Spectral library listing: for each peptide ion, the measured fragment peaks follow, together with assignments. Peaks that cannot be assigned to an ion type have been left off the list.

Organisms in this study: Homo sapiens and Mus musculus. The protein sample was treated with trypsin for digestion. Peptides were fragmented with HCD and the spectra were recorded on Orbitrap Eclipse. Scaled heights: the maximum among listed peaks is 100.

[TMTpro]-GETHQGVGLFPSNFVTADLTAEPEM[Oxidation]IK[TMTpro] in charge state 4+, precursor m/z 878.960
120.081	43	immonium F
173.092	9	internal TA
199.108	16	internal EP-CO
201.123	9	internal VT
227.102	22	internal EP
281.124	8	internal PSN-H2O
288.119	9	internal TAD
299.135	14	internal PSN
305.214	22	cleaved tag
374.138	9	internal PEM[Oxidation]
429.226	14	b5²⁺
446.203	13	internal FPSN
451.320	100	y1
457.736	14	b6²⁺
469.271	14	y5²⁺
491.278	12	b2
507.270	12	b7²⁺
535.781	44	b8²⁺
564.404	38	y2
592.324	54	b3
647.441	14	y3-CH4SO
665.857	48	b10²⁺
666.358	55	b10²⁺ iso1
729.384	24	b4
814.920	15	b13²⁺
857.442	13	b5
873.535	42	y5-CH4SO
888.455	11	b14²⁺
888.956	23	b14²⁺ iso1
914.465	10	b6
937.533	18	y5
1013.533	14	b7
1183.636	17	b9
1330.708	15	b10
1331.708	18	b10 iso1
ID confidence: 0.99

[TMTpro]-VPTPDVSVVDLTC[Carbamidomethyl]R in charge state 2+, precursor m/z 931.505
158.092	7	y1-NH3
169.097	4	internal VS-H2O
171.113	4	internal PT-CO
175.119	25	y1
181.097	5	internal PT-H2O
187.107	5	internal VS
199.108	10	internal PT
213.087	14	internal PD
262.085	6	internal TC[Carbamidomethyl]
305.214	77	cleaved tag
312.155	9	internal PDV
318.123	14	y2-NH3
335.150	9	y2
376.288	86	a1
399.187	8	internal PDVS
404.283	100	b1
419.170	8	y3-NH3
436.197	6	y3
549.281	88	y4
602.383	9	b3
664.307	6	y5
763.374	7	y6
949.472	7	y8
1048.543	29	y9
1260.631	14	y11
1261.631	16	y11 iso1
1458.731	33	y13
ID confidence: 0.99

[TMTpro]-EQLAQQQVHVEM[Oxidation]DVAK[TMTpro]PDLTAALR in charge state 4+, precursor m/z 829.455
175.119	35	y1
200.103	11	internal AQ
209.140	24	internal VH-CO
213.087	14	internal PD
237.135	26	internal VH
257.124	19	internal QQ
305.214	22	cleaved tag
430.277	8	y4
434.257	30	b1
562.316	69	b2
644.409	79	y6
644.899	8	y9²⁺
647.404	13	a3
675.399	77	b3
680.417	7	y10²⁺
683.873	30	b9²⁺
718.441	9	a4
729.951	15	y11²⁺
746.437	92	b4
797.930	8	b11²⁺
846.501	7	a5
856.488	100	y8
874.495	57	b5
893.505	25	y14-CH4SO²⁺
925.501	7	y14²⁺
1002.553	36	b6
1011.568	22	y16-CH4SO²⁺
1043.568	8	y16²⁺
1130.610	39	b7
1229.679	38	b8
1288.791	7	y9
1359.824	12	y10
1458.895	8	y11
1656.953	7	y13-CH4SO
1785.999	10	y14-CH4SO
ID confidence: 0.99

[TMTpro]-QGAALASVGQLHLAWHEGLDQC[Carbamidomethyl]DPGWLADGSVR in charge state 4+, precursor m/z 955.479
155.081	5	internal PG
159.092	19	immonium W
175.119	19	y1
223.155	7	internal LH-CO
244.093	5	internal DQ
251.150	11	internal LH
267.109	7	internal HE
305.214	6	cleaved tag
341.161	11	internal PGW
395.183	5	internal AWH
418.241	81	y4
433.273	15	b1
490.295	14	b2
533.268	8	y5
533.336	6	a3
561.332	39	b3
604.306	20	y6
604.373	5	a4
632.369	95	b4
717.389	23	y7
719.409	12	b12²⁺
745.453	31	b5
775.951	6	b13²⁺
811.471	7	b14²⁺
816.490	19	b6
885.511	25	b7-H2O
903.467	10	y8
903.523	11	b7
960.489	16	y9
984.579	5	b8-H2O
1040.524	5	y10-NH3
1057.542	100	y10
1059.616	6	b9
1187.671	8	b10
1300.752	6	b11
ID confidence: 0.99

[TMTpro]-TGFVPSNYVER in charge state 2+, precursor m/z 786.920
136.076	17	immonium Y
158.092	8	y1-NH3
175.119	81	y1
281.125	20	internal PSN-H2O
287.135	7	y2-NH3
299.135	36	internal PSN
304.163	9	y2
305.215	18	cleaved tag
365.146	9	internal SNY
403.231	11	y3
406.262	21	b1
462.199	47	internal PSNY
463.284	22	b2
561.267	28	internal PSNYV
566.294	14	y4
582.358	31	a3
610.352	81	b3
663.310	17	y5-NH3
680.336	11	y5
681.426	22	a4
690.310	14	internal PSNYVE
709.421	100	b4
847.394	37	y7-NH3
864.421	81	y7
963.489	20	y8
1007.548	22	b7
1110.557	10	y9
1167.578	45	y10
ID confidence: 0.99

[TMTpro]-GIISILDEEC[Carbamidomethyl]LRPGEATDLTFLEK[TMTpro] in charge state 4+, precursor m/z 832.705
120.081	57	immonium F
155.081	4	internal PG
201.123	9	internal IS
215.139	7	internal LT
217.082	6	internal TD
221.128	11	internal TF-CO
249.123	7	internal TF
284.124	8	internal PGE
305.215	19	cleaved tag
338.222	5	y3-H2O²⁺
355.161	6	internal PGEA
362.236	15	b1
447.325	6	a2
451.320	86	y1
475.320	33	b2
562.353	15	y2-H2O
571.236	10	internal PGEATD
580.363	100	y2
588.404	32	b3
657.426	30	b4-H2O
675.436	40	b4
693.447	45	y3
760.525	6	a5
770.510	10	b5-H2O
788.520	26	b5
840.514	20	y4
852.469	42	b12²⁺
901.604	12	b6
941.561	7	y5
994.029	9	b15²⁺
1016.631	13	b7
1029.543	7	b16²⁺
1080.070	6	b17²⁺
1137.583	50	b18²⁺
1145.672	5	b8
1194.124	5	b19²⁺
1235.644	22	b20-H2O²⁺
ID confidence: 0.99